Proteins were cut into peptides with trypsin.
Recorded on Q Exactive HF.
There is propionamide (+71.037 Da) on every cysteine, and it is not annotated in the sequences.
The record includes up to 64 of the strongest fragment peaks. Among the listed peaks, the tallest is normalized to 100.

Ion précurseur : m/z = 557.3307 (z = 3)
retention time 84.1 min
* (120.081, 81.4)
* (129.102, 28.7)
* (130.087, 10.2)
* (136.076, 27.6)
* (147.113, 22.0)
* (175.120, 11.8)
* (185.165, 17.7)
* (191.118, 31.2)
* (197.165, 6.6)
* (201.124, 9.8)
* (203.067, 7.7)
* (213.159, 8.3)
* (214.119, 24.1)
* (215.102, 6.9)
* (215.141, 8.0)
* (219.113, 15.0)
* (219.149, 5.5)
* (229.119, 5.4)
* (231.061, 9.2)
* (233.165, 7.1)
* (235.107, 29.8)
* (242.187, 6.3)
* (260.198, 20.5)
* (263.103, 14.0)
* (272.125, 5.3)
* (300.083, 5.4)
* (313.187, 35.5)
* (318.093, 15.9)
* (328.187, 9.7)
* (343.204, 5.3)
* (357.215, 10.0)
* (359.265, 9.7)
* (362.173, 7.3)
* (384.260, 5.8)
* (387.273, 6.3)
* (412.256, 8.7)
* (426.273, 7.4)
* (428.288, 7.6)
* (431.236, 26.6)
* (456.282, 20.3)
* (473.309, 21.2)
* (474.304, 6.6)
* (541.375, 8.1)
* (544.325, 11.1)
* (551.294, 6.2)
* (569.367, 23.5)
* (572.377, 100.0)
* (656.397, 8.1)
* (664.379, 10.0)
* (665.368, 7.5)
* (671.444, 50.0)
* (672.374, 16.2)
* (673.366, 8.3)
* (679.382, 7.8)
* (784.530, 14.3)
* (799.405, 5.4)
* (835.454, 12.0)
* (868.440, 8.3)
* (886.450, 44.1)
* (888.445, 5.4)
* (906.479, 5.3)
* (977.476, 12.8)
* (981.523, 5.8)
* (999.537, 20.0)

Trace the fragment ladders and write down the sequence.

Precursor (3+) at m/z 557.3307: neutral mass 1668.970 Da.

From a start of water plus a proton (19.018), the y ions read from the C-terminal end:
y1 147.113: +128.095 = K
y2 260.198: +113.085 = L/I
y3 359.265: +99.067 = V
y4 473.309: +114.044 = N
y5 572.377: +99.068 = V
y6 671.444: +99.067 = V
y7 784.530: +113.086 = L/I
Last y ion to MH+: 885.45 = a gap, left open

b ladder, starting at 1.007 for a proton, read from the N-terminus:
b2 242.187: +241.180 = possibly K + L/I
b3 357.215: +115.028 = D
b4 456.282: +99.067 = V
b5 569.367: +113.085 = L/I
b6 656.397: +87.030 = S
b8 886.450: +230.053 = possibly D + D
b9 999.537: +113.087 = L/I

What the steps support is [241.180 Da]DVLS[230.053 Da]LVVNVLK; they leave the rest open. Leu and Ile weigh the same, so both are written L.

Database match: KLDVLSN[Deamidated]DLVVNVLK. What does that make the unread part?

Gap 241.180 -> KL (241.179)
Gap 230.053 -> N[Deamidated]D (230.054)
Calculated mass 1668.966 Da; observed 1668.970 Da.

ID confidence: confident
Marked peaks: 572.377 [y5] | 671.444 [y6] | 886.450 [b8] | 313.187 [internal VVN] | 129.102 [y1-H2O] | 569.367 [b5] | 147.113 [y1] | 473.309 [y4] | 260.198 [y2] | 456.282 [b4] | 999.537 [b9] | 318.093 [internal SN[Deamidated]D] | 784.530 [y7] | 130.087 [y1-NH3] | 357.215 [b3] | 359.265 [y3] | 328.187 [internal LDV] | 412.256 [internal VVNV] | 868.440 [b8-H2O] | 656.397 [b6] | 541.375 [a5] | 428.288 [a4] | 426.273 [internal LVVN] | 242.187 [b2] | 981.523 [b9-H2O] | 384.260 [y7-NH3²⁺] | 300.083 [internal SN[Deamidated]D-H2O]